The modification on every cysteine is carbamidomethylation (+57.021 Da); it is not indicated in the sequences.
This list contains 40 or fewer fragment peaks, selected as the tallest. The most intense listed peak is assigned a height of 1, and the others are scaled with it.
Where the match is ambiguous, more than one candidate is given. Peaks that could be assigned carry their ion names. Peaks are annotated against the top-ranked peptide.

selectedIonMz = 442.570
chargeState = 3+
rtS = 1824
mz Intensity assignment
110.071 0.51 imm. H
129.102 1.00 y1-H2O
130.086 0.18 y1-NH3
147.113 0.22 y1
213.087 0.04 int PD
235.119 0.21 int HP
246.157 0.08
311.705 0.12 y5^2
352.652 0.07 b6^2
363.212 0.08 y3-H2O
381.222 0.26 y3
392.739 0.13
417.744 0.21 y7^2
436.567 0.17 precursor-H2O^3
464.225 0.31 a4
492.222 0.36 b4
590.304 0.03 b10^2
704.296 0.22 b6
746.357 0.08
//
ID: [Gln->pyro-Glu]-QKDHPDLKPHK (probable, 90%)
Modifications: cyclisation to pyroglutamate on the N-terminus
Theoretical neutral mass: 1324.6888 Da
Share of listed intensity explained: 93%
Cleavages seen: 4 of 10
Protein: Uncharacterized protein (PP_0023, Q88RV6)

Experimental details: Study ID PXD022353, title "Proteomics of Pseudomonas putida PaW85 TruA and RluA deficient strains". Sampled organism(s): Pseudomonas putida KT2440. Conditions of this sample: strain: PaW85 (KT2440 isogenic); material: whole cells; genotype: wild type; medium: M9 glucose + casamino acids; time: mid-log phase. The digest was prepared with trypsin. For these measurements the instrument was LTQ Orbitrap XL.